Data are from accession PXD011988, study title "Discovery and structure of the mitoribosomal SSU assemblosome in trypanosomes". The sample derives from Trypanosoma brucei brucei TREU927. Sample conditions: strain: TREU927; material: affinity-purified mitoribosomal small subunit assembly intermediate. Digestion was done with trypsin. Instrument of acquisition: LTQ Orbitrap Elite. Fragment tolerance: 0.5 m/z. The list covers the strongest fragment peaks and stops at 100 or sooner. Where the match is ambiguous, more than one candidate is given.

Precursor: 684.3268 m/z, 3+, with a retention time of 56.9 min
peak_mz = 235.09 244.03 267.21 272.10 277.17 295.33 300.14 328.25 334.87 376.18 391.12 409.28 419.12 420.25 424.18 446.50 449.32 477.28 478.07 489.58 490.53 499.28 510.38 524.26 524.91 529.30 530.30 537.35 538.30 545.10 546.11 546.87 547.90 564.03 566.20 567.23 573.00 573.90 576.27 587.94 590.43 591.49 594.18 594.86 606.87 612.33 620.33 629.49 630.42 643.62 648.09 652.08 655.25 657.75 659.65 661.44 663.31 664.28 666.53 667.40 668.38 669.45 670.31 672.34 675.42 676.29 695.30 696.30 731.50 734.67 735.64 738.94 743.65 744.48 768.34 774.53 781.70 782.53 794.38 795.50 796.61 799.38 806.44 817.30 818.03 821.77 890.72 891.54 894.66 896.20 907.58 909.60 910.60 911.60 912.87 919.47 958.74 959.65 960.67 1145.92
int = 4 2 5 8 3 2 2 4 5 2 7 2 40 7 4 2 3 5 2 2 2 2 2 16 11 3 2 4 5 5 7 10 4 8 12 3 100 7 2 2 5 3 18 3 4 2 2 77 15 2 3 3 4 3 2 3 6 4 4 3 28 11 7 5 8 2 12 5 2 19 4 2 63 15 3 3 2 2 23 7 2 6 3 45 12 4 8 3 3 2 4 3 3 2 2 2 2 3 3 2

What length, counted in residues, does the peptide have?
It has 16 residues.

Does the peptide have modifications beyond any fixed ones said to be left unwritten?
Yes. On the peptide: cyclisation to pyroglutamate on the N-terminus and carbamidomethylation on C2.

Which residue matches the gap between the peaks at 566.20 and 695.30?
Subtraction gives 129.10, which matches the residue mass of glutamate (E) (129.04).

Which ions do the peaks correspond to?
668.38 y5
524.26 y8^2
573.00 y9^2
629.49 y10^2
743.65 y12^2
817.30 y13^2
890.72 y14^2
594.18 y14^3
272.10 b2
419.12 b3
566.20 b4
695.30 b5
794.38 b6
734.67 y12-H2O^2
420.25 b3 iso1
567.23 b4 iso1
669.45 y5 iso1
696.30 b5 iso1
795.50 b6 iso1

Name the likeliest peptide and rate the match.
(pyro)-QC(cam)FFEVLPHEIPHQMR
Confidence: 0.99

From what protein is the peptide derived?
G domain-containing protein (Tb11.03.0660, Q387K3), residues 297 to 312.

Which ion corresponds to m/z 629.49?
Peak at m/z 629.49, assigned y10^2: the last 10 residues (LPHEIPHQMR), charge 2+.

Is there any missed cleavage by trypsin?
No missed sites.

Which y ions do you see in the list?
y5, y8, y9, y10, y12, y13 and y14.